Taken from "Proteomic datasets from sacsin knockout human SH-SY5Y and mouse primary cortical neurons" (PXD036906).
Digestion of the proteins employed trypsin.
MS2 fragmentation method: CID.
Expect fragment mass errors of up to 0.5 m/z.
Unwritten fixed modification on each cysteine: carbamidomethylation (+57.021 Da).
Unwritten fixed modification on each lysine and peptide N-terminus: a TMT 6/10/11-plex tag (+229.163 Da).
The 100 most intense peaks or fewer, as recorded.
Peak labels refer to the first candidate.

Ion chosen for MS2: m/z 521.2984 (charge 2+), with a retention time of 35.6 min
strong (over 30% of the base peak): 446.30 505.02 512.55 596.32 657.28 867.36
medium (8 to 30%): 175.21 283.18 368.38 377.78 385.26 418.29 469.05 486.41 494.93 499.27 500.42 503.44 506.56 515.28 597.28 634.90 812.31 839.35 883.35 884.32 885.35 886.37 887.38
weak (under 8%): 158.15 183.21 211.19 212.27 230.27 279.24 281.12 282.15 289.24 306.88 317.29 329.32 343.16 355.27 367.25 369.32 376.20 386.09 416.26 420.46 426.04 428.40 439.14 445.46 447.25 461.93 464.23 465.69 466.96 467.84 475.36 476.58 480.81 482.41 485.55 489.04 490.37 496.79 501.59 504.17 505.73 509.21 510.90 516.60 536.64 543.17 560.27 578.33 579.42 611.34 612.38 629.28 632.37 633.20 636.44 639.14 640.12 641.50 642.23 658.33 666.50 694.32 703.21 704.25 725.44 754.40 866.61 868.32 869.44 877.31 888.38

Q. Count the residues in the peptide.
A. 7 amino acid residues.

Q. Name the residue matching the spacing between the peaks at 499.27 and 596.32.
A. Measured gap 97.05 versus residue mass 97.05: a match to proline (P).

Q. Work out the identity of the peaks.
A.
- y1 +R, 175.21
- y3 +PL, 385.26
- y4 +N, 499.27
- y5 +P, 596.32
- y6 +E, 725.44
- b1 +S, 317.29
- b2 +E, 446.30
- b3 +P, 543.17
- b4 +N, 657.28
- b5 +P, 754.40
- b6 +L, 867.36
- y1-NH3, 158.15
- a1, 289.24
- a2, 418.29
- a3, 515.28
- precursor-H2O(2+), 512.55
- y3+i, 386.09
- b2+i, 447.25
- y5+i, 597.28
- b4+i, 658.33
- b6+i, 868.32

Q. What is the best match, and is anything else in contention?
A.
1. SEPNPLR [confident]

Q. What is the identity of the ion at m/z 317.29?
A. The peak at m/z 317.29 is the ion b1, which here means the first residue (S), charge 1+.

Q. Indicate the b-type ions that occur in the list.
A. b1, b2, b3, b4, b5 and b6.